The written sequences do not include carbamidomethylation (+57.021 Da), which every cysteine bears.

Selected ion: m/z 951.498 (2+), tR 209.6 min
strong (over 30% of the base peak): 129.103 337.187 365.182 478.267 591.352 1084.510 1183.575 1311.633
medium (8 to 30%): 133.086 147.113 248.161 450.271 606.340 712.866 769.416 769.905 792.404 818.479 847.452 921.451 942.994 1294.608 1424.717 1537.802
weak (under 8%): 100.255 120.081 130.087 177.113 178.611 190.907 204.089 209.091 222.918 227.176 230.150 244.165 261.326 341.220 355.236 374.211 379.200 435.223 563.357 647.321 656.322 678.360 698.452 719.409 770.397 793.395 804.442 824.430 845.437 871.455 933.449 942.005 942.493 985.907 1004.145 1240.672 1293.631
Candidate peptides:
1) (-17.03)-QPGVLIQVYEGERAMTK	99%
Modifications: cyclisation to pyroglutamate on the N-terminus; Formula: C84H136N22O26S; Calculated mass: 1900.9717 Da; Stretches of unproven order: Q1-P2, G3-V4, G11-E12, R13-A14
Peak labels: y1-H2O 129.103 | y1-NH3 130.087 | y1 147.113 | b2 209.091 | internal LI 227.176 | y2-H2O 230.150 | y2 248.161 | a4 337.187 | internal IQV 341.220 | internal LIQ 355.236 | b4 365.182 | y3 379.200 | a5 450.271 | b5 478.267 | a6 563.357 | b6 591.352 | y5 606.340 | y11-H2O^2 647.321 | y11^2 656.322 | y12^2 712.866 | b7 719.409 | y7 792.404 | b8 818.479 | y15^2 847.452 | y8 921.451 | p-H2O^2 942.493 | p-H2O^2+i 942.994 | y9 1084.510 | y10 1183.575 | y11-H2O 1293.631 | y11-NH3 1294.608 | y11 1311.633 | y12 1424.717 | y13 1537.802

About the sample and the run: The sample originates from Homo sapiens. Sample details: material: colorectal tissue, microdissected cells (FFPE); clinical group: adenoma. Note that fragmentation was by HCD.